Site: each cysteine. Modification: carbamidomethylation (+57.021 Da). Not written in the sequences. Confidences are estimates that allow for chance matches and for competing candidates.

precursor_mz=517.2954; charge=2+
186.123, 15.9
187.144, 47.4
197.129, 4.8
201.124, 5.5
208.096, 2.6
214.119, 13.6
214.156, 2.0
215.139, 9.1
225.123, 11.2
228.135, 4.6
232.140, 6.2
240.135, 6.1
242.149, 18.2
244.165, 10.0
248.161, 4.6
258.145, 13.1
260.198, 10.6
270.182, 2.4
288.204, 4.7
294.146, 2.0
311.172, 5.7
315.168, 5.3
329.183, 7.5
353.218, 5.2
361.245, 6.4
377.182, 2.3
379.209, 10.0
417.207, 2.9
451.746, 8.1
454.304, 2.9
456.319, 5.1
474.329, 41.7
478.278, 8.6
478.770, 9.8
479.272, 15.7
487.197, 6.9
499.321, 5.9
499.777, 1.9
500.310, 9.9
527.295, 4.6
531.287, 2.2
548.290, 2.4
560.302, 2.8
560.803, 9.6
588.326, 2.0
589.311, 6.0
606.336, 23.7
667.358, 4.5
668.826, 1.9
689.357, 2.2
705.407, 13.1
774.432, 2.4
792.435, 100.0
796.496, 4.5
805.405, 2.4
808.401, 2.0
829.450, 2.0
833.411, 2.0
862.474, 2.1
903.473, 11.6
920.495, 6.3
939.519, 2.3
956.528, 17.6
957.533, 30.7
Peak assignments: 232.140 -> y2, 379.209 -> y3, 478.278 -> y4, 606.336 -> y5, 705.407 -> y6, 792.435 -> y7, 920.495 -> y8, 242.149 -> b2, 329.183 -> b3, 589.311 -> y5-NH3, 774.432 -> y7-H2O, 903.473 -> y8-NH3, 451.746 -> y8-H2O++, 225.123 -> b2-NH3, 311.172 -> b3-H2O, 214.156 -> a2, 315.168 -> int(QSV)
Proposed peptide: LQSVQVFGR 0.99
PTMs: none
Chemical formula: C46H76N14O13
Calculated monoisotopic mass: 1032.5716 Da
Error: +4.5 ppm
Bond coverage: 7 of 8
Protein: Small ribosomal subunit protein uS9 (RPS16, P62249)
Protein's organism: Homo sapiens

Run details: Taxon: Homo sapiens. Experimental condition: material: cell lysate tryptic digest; method: 1D RP UHPLC-MS/MS, 180 min gradient. Note that fragmentation was by HCD.